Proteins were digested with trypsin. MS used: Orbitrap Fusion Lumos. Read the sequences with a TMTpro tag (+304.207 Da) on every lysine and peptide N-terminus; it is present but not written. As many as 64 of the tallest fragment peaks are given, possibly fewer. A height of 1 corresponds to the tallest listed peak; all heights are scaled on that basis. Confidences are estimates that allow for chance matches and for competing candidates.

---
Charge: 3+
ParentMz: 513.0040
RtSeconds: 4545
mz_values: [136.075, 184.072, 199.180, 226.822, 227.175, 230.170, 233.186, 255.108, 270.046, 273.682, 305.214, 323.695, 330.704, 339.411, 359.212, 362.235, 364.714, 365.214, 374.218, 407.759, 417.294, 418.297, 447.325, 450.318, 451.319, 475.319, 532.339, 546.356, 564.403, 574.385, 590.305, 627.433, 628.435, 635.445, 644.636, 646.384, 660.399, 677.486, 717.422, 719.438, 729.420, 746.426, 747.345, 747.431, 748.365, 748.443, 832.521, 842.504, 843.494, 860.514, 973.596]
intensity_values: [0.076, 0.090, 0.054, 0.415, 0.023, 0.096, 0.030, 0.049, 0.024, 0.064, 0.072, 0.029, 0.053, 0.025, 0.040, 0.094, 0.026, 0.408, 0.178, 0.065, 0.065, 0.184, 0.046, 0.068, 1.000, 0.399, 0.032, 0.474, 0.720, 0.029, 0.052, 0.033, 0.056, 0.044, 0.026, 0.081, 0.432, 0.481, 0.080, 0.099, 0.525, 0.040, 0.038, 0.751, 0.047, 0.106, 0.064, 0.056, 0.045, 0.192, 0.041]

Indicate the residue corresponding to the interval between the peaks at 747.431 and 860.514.
For a gap of 113.083, the match is leucine or isoleucine (L/I), with residue mass 113.084.

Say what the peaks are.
{"199.180": "int(IL-CO)", "227.175": "int(IL)", "305.214": "whole tag", "362.235": "b1", "447.325": "a2", "451.319": "y1", "475.319": "b2", "546.356": "b3", "564.403": "y2", "660.399": "b4", "677.486": "y3", "719.438": "a5", "729.420": "b5-H2O", "747.431": "b5", "832.521": "a6", "842.504": "b6-H2O", "843.494": "b6-NH3", "860.514": "b6", "973.596": "b7"}

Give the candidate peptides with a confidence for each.
GIANSILIK
How sure: firm